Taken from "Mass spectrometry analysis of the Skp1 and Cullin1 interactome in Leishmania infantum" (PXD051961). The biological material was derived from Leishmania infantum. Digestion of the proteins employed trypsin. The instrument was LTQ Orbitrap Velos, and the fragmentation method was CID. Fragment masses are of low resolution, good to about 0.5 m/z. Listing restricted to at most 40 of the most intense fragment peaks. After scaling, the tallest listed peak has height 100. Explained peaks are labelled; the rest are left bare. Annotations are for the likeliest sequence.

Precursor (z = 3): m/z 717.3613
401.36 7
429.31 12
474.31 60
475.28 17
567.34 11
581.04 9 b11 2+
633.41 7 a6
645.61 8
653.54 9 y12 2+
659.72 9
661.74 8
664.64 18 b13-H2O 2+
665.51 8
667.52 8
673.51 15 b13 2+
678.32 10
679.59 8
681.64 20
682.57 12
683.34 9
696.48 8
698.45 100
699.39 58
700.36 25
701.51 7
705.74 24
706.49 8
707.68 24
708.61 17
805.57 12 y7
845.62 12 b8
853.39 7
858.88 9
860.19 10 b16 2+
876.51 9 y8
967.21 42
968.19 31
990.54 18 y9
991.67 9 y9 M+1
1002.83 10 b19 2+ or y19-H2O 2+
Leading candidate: KTATC(cam)VAITDVNAEDEATLK 90%
PTMs: carbamidomethylation on C5
Mass error: +2.2 ppm
Explained intensity: 19%
Backbone bonds with an ion: 5 of 19
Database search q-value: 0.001
Order taken from the database: K1-I8, T9-V11, E14-E16, A17-K20